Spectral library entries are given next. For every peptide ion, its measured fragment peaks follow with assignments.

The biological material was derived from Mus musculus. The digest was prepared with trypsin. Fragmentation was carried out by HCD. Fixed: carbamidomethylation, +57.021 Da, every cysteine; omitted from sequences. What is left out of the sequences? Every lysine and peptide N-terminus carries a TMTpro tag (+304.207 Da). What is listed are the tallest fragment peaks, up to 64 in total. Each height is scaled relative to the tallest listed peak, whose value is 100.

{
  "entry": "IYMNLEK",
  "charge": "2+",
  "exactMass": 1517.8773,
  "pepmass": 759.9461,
  "ms2": [[122.400, 2], [136.076, 2, "Y immonium"], [150.862, 2], [150.974, 4], [151.308, 1], [151.531, 1], [178.166, 2], [179.170, 2], [230.170, 12], [232.177, 6], [233.180, 10], [304.231, 2], [305.214, 20, "cleaved tag"], [388.288, 5], [390.303, 21, "a1"], [409.154, 2, "internal-YMN"], [417.294, 2], [418.299, 52, "b1"], [451.320, 32, "y1"], [553.368, 3, "a2"], [562.351, 2, "y2-H2O"], [580.363, 21, "y2"], [581.362, 23, "b2"], [684.406, 2, "a3"], [693.447, 14, "y3"], [712.403, 19, "b3"], [729.426, 2], [750.940, 4, "precursor-H2O++"], [751.433, 12, "precursor-NH3++"], [778.396, 2], [790.463, 2, "y4-NH3"], [798.449, 3, "a4"], [807.490, 22, "y4"], [826.445, 26, "b4"], [911.535, 4], [938.530, 21, "y5"], [939.451, 1], [940.455, 3], [941.463, 3], [949.497, 1], [1040.573, 2, "a6"], [1068.572, 26, "b6"], [1083.578, 2, "y6-H2O"], [1085.612, 1], [1086.580, 6], [1101.593, 48, "y6"], [1126.572, 2], [1196.606, 1], [1214.676, 12], [1269.689, 2], [1286.714, 7], [1289.724, 9], [1329.731, 2], [1339.734, 3], [1340.728, 9], [1343.739, 3], [1345.745, 3], [1346.745, 3], [1356.759, 10], [1357.750, 58], [1358.750, 100], [1361.760, 32], [1363.768, 33], [1387.746, 3]]
}
ID confidence: 0.99

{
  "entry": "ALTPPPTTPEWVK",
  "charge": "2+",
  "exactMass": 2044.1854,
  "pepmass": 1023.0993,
  "ms2": [[161.759, 4], [230.170, 11], [270.145, 5], [305.214, 10, "cleaved tag"], [348.257, 9, "a1"], [376.251, 30, "b1"], [436.253, 5], [448.230, 6], [451.321, 35, "y1"], [461.342, 4, "a2"], [476.251, 4], [489.336, 35, "b2"], [494.261, 6, "internal-PPPTT"], [538.352, 20], [539.762, 6], [546.357, 12], [546.395, 4], [548.373, 5], [550.389, 9, "y2"], [562.388, 8, "a3"], [572.372, 12, "b3-H2O"], [590.384, 75, "b3"], [598.301, 14], [609.389, 29], [631.308, 4], [639.819, 10], [648.825, 8], [679.886, 13, "y9++"], [689.353, 10], [695.335, 22], [708.458, 8], [720.357, 6], [728.412, 33, "y10++"], [736.468, 12, "y3"], [808.418, 19], [822.502, 9], [877.441, 6], [895.451, 13], [909.532, 8], [962.563, 44, "y5"], [964.471, 6], [982.485, 6], [991.080, 6], [996.564, 23], [1005.504, 6], [1063.611, 5, "y6"], [1083.636, 5, "b8"], [1096.525, 16], [1109.648, 9], [1195.594, 17], [1261.712, 18, "y8"], [1278.633, 7], [1295.678, 4], [1296.639, 8], [1298.703, 4], [1358.765, 30, "y9"], [1377.698, 7], [1395.711, 10], [1455.819, 100, "y10"], [1482.746, 4], [1485.807, 5], [1556.863, 8, "y11"], [1884.065, 7], [1888.070, 4]]
}
ID confidence: 0.99

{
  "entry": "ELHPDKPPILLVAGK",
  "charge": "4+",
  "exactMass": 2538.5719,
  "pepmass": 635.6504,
  "ms2": [[143.118, 4, "internal-VA-CO"], [171.113, 3, "internal-VA"], [185.165, 5], [230.170, 6], [280.202, 3], [305.214, 7, "cleaved tag"], [308.197, 6, "internal-PPI"], [328.706, 5], [342.704, 7, "b3++"], [388.288, 8], [421.281, 7, "internal-PPIL"], [434.257, 13, "b1"], [443.599, 7, "b6+++"], [448.744, 9, "b5++"], [451.320, 15, "y1"], [462.796, 5], [475.951, 12, "b7+++"], [476.794, 4], [498.970, 3], [508.304, 3, "b8+++"], [508.342, 76, "y2"], [508.635, 3, "b8+++ isotope"], [519.341, 3, "a2"], [533.336, 7], [534.366, 5, "internal-PPILL"], [536.664, 21], [545.996, 31, "b9+++"], [547.342, 19, "b2"], [574.359, 14], [575.879, 3], [578.379, 3], [579.379, 100, "y3"], [583.358, 3], [583.690, 60, "b10+++"], [589.878, 8], [606.407, 7, "y9++"], [612.054, 13], [621.385, 70, "b11+++"], [633.434, 3, "internal-PPILLV"], [639.411, 4], [645.077, 8], [645.391, 6, "internal-PDK"], [650.897, 4], [654.408, 32, "b12+++"], [656.406, 9, "a3"], [664.895, 36, "b6++"], [678.087, 15, "b13+++"], [678.454, 36, "y4"], [678.756, 5], [684.401, 39, "b3"], [713.421, 3, "b7++"], [791.532, 18, "y5"], [793.821, 5], [795.495, 7], [804.493, 4], [818.490, 9, "b9++"], [854.015, 5], [875.032, 16, "b10++"], [896.480, 7, "b5"], [904.616, 9, "y6"], [928.598, 5, "y12++"], [931.574, 12, "b11++"], [1065.661, 3], [1211.805, 3, "y9"]]
}
ID confidence: 0.99